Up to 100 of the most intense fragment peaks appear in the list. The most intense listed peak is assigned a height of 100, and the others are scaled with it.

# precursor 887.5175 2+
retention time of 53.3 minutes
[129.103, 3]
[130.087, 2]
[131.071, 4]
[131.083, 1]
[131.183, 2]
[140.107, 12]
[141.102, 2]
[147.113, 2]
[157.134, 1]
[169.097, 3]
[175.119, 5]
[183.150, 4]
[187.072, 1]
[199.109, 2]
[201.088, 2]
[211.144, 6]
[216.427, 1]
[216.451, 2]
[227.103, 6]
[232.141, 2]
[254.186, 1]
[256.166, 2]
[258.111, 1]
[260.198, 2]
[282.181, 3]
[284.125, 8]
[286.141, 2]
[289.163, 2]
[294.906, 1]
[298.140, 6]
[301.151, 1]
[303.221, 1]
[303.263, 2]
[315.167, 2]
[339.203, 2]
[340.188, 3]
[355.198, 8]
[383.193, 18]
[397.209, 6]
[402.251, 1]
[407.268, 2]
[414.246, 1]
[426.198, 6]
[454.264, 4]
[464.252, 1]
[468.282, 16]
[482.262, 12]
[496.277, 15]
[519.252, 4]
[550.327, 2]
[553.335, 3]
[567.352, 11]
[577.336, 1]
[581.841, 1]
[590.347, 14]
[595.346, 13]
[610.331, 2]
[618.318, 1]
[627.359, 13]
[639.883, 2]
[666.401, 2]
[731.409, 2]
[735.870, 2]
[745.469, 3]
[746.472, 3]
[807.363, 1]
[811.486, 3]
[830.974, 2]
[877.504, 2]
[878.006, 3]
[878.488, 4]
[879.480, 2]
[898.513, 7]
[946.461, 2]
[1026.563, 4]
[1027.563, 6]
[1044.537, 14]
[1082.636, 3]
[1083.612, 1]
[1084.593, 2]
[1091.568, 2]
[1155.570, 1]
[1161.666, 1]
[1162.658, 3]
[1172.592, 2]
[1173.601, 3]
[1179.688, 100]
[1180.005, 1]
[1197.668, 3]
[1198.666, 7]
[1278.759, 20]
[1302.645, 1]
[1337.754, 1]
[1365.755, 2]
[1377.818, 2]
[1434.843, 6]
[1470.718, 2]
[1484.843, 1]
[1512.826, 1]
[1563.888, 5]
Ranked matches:
* LPEGVVPK(prop)SK(prop)PQLNR [0.90]
Elemental formula: C80H136N22O23 | Share of listed intensity explained: 66% | Bond coverage: 13 of 14 | Protein match: Large ribosomal subunit protein mL66 (MRPS18A, Q9NVS2) | Species: Homo sapiens | Precursor neutral mass: 1773.020 Da | Order taken from the database: P11-Q12
Ion assignments:
  175.119 y1
  183.150 a2
  187.072 int EG
  199.109 int PE-CO
  211.144 b2
  227.103 int PE
  254.186 int PK(prop)-CO
  256.166 int GVV
  282.181 int PK(prop)
  284.125 int PEG
  286.141 int EGV
  289.163 y2
  339.203 int PQL
  340.188 b3
  383.193 int PEGV
  397.209 b4
  402.251 y3
  468.282 a5
  482.262 int PEGVV
  496.277 b5
  553.335 int PK(prop)SK(prop)
  567.352 a6
  577.336 b6-H2O
  590.347 y9 2+
  595.346 b6
  610.331 y5-NH3
  627.359 y5
  639.883 y10 2+
  811.486 y6
  830.974 y14 2+
  898.513 y7
  1082.636 y8
  1161.666 y9-H2O
  1162.658 y9-NH3
  1179.688 y9
  1278.759 y10
  1377.818 y11
  1434.843 y12
  1563.888 y13

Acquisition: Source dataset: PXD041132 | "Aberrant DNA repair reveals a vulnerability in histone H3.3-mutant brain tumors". The sample was sourced from Homo sapiens. Recorded for this sample: strain: U2OS; material: cells (histone gel bands from total extract). Enzymatic digestion was performed using trypsin. Instrument and fragmentation method: Q Exactive HF, HCD.